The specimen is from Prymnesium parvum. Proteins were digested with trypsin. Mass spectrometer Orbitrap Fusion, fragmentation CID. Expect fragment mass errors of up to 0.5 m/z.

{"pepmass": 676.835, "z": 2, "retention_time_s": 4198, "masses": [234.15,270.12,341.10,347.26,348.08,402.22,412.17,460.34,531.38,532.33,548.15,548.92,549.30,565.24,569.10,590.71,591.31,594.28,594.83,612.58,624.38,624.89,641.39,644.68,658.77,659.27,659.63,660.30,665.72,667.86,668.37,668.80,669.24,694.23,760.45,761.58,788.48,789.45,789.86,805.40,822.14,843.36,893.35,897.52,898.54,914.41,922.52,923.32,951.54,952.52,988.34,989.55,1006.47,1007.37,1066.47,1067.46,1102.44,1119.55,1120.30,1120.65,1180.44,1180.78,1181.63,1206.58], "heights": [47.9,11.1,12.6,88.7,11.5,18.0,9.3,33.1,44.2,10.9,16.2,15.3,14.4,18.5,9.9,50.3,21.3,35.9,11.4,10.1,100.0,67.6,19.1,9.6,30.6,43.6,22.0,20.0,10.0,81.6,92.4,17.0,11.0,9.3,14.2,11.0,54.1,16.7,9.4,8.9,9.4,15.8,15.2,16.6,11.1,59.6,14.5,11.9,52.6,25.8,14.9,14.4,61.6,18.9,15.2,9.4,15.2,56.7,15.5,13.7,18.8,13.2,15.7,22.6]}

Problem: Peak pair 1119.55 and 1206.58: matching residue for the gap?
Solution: gap=87.03; residue=serine (S); residue mass=87.03

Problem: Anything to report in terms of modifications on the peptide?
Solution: Nope.

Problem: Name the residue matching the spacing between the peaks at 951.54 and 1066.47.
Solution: That is a gap of 114.93, so it matches aspartate (D) (residue mass 115.03).

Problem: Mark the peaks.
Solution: 234.15 -> y2; 347.26 -> y3; 460.34 -> y4; 531.38 -> y5; 659.27 -> y6; 788.48 -> y7; 951.54 -> y8; 1066.47 -> y9; 590.71 -> y10++; 402.22 -> b4; 565.24 -> b5; 694.23 -> b6; 893.35 -> b8; 1006.47 -> b9; 1119.55 -> b10; 1206.58 -> b11; 270.12 -> b3-NH3; 548.15 -> b5-NH3; 805.40 -> b7-NH3; 1102.44 -> b10-NH3; 641.39 -> y6-H2O or y11++; 667.86 -> parent-H2O++; 532.33 -> y5 isotope; 789.45 -> y7 isotope; 952.52 -> y8 isotope; 1007.37 -> b9 isotope; 1067.46 -> y9 isotope

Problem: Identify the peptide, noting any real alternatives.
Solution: ATNDYEQALLSK (99%)